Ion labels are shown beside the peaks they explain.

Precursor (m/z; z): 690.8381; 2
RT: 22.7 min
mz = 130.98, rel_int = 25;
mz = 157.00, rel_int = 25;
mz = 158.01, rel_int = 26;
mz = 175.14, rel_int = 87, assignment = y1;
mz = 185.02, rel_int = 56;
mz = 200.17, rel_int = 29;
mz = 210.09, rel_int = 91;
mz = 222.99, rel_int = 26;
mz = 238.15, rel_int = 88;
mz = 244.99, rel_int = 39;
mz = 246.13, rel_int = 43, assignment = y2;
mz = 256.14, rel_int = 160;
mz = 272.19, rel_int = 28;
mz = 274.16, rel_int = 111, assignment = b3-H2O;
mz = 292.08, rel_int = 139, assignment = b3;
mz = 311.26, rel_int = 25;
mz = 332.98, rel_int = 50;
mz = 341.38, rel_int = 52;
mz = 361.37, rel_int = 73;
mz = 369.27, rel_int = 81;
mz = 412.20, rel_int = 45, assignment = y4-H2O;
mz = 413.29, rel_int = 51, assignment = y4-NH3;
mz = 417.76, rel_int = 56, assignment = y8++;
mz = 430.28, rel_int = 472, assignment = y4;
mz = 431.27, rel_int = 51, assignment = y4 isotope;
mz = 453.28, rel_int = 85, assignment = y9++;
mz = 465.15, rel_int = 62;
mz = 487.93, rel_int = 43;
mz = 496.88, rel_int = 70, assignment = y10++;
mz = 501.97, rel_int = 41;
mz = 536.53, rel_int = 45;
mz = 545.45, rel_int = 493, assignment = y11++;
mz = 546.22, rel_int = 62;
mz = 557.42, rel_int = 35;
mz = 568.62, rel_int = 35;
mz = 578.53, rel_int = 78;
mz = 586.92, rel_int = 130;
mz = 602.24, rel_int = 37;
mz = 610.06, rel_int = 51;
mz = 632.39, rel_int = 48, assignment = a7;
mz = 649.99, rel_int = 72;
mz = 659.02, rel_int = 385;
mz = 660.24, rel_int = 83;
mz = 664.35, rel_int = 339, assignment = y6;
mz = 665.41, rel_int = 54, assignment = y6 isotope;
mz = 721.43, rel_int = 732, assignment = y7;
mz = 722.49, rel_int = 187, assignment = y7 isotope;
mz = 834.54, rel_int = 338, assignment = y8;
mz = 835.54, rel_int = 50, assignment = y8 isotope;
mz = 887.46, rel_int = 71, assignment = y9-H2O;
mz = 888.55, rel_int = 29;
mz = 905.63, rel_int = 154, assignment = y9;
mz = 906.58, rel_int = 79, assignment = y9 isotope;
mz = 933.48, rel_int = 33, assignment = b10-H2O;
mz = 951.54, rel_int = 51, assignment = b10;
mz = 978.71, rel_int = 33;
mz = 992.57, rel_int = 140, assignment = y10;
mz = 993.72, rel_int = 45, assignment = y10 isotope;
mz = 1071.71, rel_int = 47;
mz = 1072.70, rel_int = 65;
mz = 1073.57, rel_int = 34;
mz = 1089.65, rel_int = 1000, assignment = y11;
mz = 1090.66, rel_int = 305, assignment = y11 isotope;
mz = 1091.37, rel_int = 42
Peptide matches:
#1 GSM[Oxidation]PSALGPHPSAR | high, 99%
Molecular formula: C57H93N19O19S | Mass error: +0.0 ppm | Share of listed intensity explained: 70% | Cleavages seen: 9 of 13 | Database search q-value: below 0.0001 | Protein: Aminotransferase/cysteine desulfurase (MSMEI_6196, I7GAN2) | Measured neutral mass: 1379.662 Da

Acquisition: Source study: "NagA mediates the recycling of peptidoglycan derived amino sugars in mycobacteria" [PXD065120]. Sample species: Mycolicibacterium smegmatis. Recorded for this sample: material: whole cells; medium: Middlebrook 7H9; time: mid-exponential phase (OD600 0.8); genotype: wild type. Digested with trypsin. Instrument = Orbitrap Fusion. Fragment m/z values are accurate only to about 0.5.